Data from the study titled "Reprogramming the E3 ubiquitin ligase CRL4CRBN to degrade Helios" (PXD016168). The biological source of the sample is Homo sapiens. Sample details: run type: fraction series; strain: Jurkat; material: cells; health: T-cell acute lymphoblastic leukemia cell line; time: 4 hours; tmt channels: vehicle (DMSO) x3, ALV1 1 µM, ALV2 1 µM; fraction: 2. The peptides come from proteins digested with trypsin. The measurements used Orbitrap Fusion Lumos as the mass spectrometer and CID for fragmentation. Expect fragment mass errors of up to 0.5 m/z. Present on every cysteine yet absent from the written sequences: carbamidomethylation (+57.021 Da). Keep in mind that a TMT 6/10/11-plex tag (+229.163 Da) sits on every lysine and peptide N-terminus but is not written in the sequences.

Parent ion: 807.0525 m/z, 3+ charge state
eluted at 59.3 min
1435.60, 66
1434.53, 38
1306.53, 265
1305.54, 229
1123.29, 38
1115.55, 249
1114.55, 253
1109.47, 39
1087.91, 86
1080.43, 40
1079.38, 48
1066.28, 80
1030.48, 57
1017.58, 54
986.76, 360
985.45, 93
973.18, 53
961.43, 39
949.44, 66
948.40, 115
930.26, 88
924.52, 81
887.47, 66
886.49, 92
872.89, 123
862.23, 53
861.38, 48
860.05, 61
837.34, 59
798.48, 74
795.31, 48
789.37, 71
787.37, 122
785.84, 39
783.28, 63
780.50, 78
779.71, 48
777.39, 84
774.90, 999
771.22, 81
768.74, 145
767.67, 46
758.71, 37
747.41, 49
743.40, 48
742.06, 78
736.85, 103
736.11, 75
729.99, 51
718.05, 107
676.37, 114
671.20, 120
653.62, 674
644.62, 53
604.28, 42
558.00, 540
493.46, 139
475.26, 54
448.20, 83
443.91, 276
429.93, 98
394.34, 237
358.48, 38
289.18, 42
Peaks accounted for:
mz,ion
448.20,y4
676.37,y6
747.41,y7
861.38,y8
948.40,y9
1079.38,y10
1305.54,y12
653.62,y12(2+)
1434.53,y13
718.05,y13(2+)
787.37,b5
394.34,b5(2+)
886.49,b6
443.91,b6(2+)
985.45,b7
493.46,b7(2+)
1114.55,b8
558.00,b8(2+)
671.20,b10(2+)
736.85,b11(2+)
872.89,b14(2+)
986.76,b16(2+)
1030.48,b17(2+)
1087.91,b18(2+)
1123.29,b19(2+)
930.26,b15(2+) or y9-18
887.47,b6 M+1
949.44,y9 M+1
1080.43,y10 M+1
Possible identities:
* HYGEAVVEPEMSNADISDAR (99%)
Mods: only the fixed ones
Molecular formula: C99[13C]4H160N27[15N]O37S
Monoisotopic mass: 2418.1324 Da
Precursor error: +1.3 ppm
Explained intensity: 56%
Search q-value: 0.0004
From protein: Centrosomal protein of 104 kDa (CEP104, O60308)
Organism: Homo sapiens
Observed mass: 2418.136 Da